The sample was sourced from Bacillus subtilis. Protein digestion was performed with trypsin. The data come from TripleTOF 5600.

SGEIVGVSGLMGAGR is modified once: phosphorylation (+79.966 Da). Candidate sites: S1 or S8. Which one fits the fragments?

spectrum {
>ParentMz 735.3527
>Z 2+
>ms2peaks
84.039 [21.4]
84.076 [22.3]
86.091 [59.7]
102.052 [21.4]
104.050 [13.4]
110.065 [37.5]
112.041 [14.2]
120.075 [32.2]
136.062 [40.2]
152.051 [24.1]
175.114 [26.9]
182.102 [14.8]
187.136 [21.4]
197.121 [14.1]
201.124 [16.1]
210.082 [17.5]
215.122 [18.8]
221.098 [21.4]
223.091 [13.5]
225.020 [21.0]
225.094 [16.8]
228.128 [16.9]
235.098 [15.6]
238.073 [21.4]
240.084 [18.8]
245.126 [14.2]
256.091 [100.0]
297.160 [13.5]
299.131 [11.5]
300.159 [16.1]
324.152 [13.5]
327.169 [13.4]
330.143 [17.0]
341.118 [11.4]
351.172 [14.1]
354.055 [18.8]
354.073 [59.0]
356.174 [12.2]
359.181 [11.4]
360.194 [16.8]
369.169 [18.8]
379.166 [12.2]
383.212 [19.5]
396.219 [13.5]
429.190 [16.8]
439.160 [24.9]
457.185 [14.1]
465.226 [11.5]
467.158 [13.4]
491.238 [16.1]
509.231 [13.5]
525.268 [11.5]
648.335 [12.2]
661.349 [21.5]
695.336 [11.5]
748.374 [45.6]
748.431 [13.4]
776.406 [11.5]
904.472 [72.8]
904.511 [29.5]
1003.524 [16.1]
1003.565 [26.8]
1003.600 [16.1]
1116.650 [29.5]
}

The modification is placed on S1, which gives S(ph)GEIVGVSGLMGAGR. There is a fit between b3 at 354.073, y8 at 748.374 and y10 at 904.472 and S1, and none between b3 at 354.073, y8 at 748.374 and y10 at 904.472 and S8.

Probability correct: 99%
Ion assignments: 104.050 [Imm-M] | 256.091 [b3-98] | 354.073 [b3] | 360.194 [y4] | 439.160 [a4] | 467.158 [b4] | 491.238 [y5] | 525.268 [b6-98] | 661.349 [y7] | 748.374 [y8] | 904.472 [y10] | 1003.524 [y11]